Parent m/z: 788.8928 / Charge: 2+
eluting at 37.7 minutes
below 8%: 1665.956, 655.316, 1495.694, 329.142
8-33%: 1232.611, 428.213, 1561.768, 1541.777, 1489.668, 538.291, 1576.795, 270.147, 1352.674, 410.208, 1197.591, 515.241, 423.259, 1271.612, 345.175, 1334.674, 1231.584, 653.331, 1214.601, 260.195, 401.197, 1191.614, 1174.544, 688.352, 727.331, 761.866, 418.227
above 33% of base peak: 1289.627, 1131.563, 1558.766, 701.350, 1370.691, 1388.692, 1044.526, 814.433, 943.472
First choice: STVGTSTEIYDYIK
Estimated confidence: high
Modifications: none; Chemical formula: C70H109N15O26; Calculated monoisotopic mass: 1575.7668 Da; Explained intensity: 67%; Neutral mass: 1575.771 Da; Order not fixed by the main ion series: S1-T2, I13-K14
Identified fragments: 1289.627 y11+; 1131.563 y9+; 701.350 y5+; 1370.691 y12-H2O+; 1388.692 y12+; 1044.526 y8+; 814.433 y6+; 943.472 y7+; 1232.611 y10+; 428.213 b5-H2O+; 538.291 y4+; 270.147 b3-H2O+; 515.241 b6-H2O+; 423.259 y3+; 1271.612 y11-H2O+; 345.175 b4+; 1214.601 y10-H2O+; 260.195 y2+

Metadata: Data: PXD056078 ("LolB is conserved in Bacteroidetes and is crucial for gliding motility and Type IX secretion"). Species: Flavobacterium johnsoniae. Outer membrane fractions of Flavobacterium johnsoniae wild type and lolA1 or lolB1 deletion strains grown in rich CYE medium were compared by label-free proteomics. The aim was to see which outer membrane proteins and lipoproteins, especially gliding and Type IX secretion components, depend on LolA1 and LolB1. Digestion of the proteins employed trypsin. Spectra from timsTOF Pro.